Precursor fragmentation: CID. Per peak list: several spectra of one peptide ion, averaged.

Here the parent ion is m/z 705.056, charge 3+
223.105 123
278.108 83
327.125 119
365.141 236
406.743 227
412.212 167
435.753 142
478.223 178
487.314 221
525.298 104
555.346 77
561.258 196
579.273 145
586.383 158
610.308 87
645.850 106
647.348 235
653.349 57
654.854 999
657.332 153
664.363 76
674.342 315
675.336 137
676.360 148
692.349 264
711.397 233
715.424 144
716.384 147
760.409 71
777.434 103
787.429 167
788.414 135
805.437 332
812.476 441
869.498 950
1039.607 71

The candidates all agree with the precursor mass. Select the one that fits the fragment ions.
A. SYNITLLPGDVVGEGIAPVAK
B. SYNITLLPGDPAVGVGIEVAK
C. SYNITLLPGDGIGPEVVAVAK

Answer: C, SYNITLLPGDGIGPEVVAVAK. How many b and y ions match? 8 for A, 9 for B and 14 for C.

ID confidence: 99%
Annotation: a2 (223.105); YN internal (278.108); PGDG internal (327.125); b3 (365.141); y8++ (406.743); b4 (478.223); y5 (487.314); b5-H2O (561.258); b5 (579.273); y6 (586.383); y14-H2O++ (645.850); y14++ (654.854); a6 (664.363); b6-H2O (674.342); b6-NH3 (675.336); b6 (692.349); y15++ (711.397); y7 (715.424); a7 (777.434); b7-H2O (787.429); b7-NH3 (788.414); b7 (805.437); y8 (812.476); y9 (869.498); y11 (1039.607)